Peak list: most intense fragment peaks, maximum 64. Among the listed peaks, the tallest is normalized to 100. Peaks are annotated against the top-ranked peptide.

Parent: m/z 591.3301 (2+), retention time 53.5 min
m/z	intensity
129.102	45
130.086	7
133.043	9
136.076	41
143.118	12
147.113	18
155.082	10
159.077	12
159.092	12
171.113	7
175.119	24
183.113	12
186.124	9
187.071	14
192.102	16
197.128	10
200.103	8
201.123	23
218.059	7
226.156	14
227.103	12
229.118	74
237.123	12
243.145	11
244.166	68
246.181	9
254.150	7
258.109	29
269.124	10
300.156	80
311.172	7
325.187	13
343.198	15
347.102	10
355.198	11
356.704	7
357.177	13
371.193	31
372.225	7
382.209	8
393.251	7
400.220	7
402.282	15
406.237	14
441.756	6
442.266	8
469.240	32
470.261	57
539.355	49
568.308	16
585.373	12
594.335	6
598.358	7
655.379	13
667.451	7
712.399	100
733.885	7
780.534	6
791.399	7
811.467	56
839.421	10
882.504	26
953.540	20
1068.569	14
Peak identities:
- y1 +K, 147.113
- y2 +P, 244.166
- y5 +KPE, 598.358
- y6 +G, 655.379
- y8 +VG, 811.467
- y8^2, 406.237
- y9 +A, 882.504
- y9^2, 441.756
- y10 +A, 953.540
- y11 +D, 1068.569
- b2 +LD, 229.118
- b3 +A, 300.156
- b4 +A, 371.193
- b5 +V, 470.261
- b8 +GGK, 712.399
- b8^2, 356.704
- y1-H2O, 129.102
- y1-NH3, 130.086
- y2-H2O, 226.156
- y3-H2O, 355.198
- a2, 201.123
- a4, 343.198
- a5, 442.266
- AV-CO internal, 143.118
- DA-CO internal, 159.077
- AV internal, 171.113
- GK internal, 186.124
- DA internal, 187.071
- PE internal, 227.103
- GGK internal, 243.145
- DAA internal, 258.109
- DAAV internal, 357.177
Best candidate: LDAAVGGKPEPK (very high, 99%)
PTMs: none; Elemental formula: C52H88N14O17; Calculated monoisotopic mass: 1180.6452 Da; Precursor mass error: +0.4 ppm; Share of listed intensity explained: 67%; From protein: Titin (TTN, Q8WZ42); Observed mass: 1180.646 Da; Stretches of unproven order: P9-E10

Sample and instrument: The sample derives from Homo sapiens. Experimental condition: clinical group: histologically normal; time: fetal; material: heart; extract: basic reversed-phase peptide fractionation; method: basic reversed-phase fractionation, LTQ Orbitrap Elite; fraction: 19. The method of fragmentation was HCD.